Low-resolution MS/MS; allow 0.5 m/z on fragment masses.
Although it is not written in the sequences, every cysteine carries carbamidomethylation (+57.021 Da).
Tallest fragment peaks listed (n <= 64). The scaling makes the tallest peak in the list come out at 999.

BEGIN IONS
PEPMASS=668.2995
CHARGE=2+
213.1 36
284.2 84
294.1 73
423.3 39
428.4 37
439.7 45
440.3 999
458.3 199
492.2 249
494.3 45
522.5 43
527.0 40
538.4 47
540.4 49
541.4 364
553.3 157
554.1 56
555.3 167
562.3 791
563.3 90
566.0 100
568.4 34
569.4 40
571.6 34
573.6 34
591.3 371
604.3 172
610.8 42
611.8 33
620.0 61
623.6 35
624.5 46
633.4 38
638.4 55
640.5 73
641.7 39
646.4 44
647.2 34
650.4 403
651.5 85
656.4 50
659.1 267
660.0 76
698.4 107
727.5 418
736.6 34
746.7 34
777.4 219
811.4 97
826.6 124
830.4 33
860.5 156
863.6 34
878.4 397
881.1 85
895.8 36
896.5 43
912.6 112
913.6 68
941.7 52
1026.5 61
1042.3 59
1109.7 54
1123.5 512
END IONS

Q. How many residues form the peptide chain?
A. It contains 10 residues.

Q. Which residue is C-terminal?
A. Lysine [K].

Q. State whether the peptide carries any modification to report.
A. The answer is no.

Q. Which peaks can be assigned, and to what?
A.
294.1: y2
538.4: y4
698.4: y5
1123.5: y8
562.3: y8 2+
213.1: b2
638.4: b5
1042.3: b8
553.3: y8-H2O 2+
659.1: parent-H2O 2+

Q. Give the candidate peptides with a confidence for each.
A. LVDYFCDEFK
Confidence: near certain, 98%
Lower-ranked matches: none found

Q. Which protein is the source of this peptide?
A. Heat shock 70 kDa protein 4L (HSPA4L, O95757), residues 240 to 249.

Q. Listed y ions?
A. y2, y4, y5 and y8.